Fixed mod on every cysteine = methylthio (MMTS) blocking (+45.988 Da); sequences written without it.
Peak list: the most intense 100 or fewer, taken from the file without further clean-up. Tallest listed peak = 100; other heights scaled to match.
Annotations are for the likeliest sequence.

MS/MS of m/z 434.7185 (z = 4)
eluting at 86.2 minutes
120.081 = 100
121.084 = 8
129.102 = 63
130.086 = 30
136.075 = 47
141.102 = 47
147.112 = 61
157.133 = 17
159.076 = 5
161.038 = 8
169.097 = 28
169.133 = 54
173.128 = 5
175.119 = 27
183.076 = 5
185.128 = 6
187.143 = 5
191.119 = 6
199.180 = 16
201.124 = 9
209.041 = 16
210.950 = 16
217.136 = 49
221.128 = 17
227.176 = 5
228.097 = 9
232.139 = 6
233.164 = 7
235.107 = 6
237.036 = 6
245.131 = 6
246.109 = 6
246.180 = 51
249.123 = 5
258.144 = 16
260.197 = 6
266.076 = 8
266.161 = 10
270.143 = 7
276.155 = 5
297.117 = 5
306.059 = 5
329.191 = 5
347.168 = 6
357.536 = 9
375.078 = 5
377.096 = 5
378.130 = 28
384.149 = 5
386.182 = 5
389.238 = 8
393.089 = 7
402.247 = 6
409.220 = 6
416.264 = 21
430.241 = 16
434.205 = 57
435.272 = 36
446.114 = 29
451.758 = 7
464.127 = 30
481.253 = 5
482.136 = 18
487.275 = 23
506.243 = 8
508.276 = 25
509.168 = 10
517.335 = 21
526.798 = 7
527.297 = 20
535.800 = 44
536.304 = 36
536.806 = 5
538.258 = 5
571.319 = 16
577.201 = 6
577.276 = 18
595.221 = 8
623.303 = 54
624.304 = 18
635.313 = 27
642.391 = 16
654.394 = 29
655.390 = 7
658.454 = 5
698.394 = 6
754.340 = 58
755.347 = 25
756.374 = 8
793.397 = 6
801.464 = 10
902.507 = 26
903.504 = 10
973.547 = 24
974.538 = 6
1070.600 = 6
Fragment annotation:
mz,ion
147.112,y1 +K
276.155,y2 +E
389.238,y3 +L
517.335,y4 +K
654.394,y5 +H
801.464,y6 +F
902.507,y7 +T
451.758,y7^2+
973.547,y8 +A
487.275,y8^2+
1070.600,y9 +P
535.800,y9^2+
357.536,y9^3+
571.319,y10^2+ +A
237.036,b2 +SC
482.136,b5 +SSA
595.221,b6 +L
129.102,y1-18
130.086,y1-17
258.144,y2-18
526.798,y9-18^2+
306.059,b3-18
393.089,b4-18
464.127,b5-18
209.041,a2
228.097,int(SSA-18)
246.109,int(SSA)
270.143,int(PAT)
386.182,int(TFH)
120.081,F immonium
121.084,F immonium isotope
536.304,y9^2+ isotope
536.806,y9^2+ 2nd isotope
903.504,y7 isotope
Peptide call: SCSSALAPATFHKLEK
Certainty: secure
Chemical formula: C75H122N20O23S2; Precursor mass error: +0.9 ppm; Cleavages seen: 12 of 15; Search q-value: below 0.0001; Measured neutral mass: 1734.845 Da

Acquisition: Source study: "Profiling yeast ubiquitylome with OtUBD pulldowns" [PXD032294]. Material from Saccharomyces cerevisiae was analysed. Sample details: material: whole cell lysate, affinity pulldown eluate; medium: YPD; time: mid-exponential phase. The protease here was trypsin. The mass spectrometer was Q Exactive.